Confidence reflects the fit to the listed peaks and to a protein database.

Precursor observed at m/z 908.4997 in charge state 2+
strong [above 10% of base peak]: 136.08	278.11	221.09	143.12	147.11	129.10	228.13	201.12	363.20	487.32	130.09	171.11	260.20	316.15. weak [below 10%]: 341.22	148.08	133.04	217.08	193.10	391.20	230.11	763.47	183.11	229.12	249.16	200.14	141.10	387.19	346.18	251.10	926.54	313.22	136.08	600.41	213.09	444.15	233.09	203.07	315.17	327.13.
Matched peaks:
147.11  y1
260.20  y2
487.32  y5
600.41  y6
763.47  y7
926.54  y8
221.09  b2
278.11  b3
391.20  b4
129.10  y1-H2O
130.09  y1-NH3
193.10  a2
363.20  a4
143.12  GL-CO internal
171.11  GL internal
183.11  LS-H2O internal
201.12  LS internal
203.07  SD internal
228.13  GGL internal
229.12  DL internal
315.17  GGLS internal
316.15  LSD internal
327.13  YY internal
341.22  IGGI internal
387.19  SDLA internal
136.08  Y immonium
Peptide call: YGGLSDLALYYIGGIIK
Match confidence: 99%
Could also be: n/a
Monoisotopic mass: 1814.9818 Da
Matched intensity: 86%
Backbone bonds with an ion: 9 of 16
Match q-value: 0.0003
Observed mass: 1814.985 Da

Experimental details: Species of origin: Vibrio anguillarum. Digestion protease: trypsin. The fragmentation method was HCD, and the measurements were made on Q Exactive.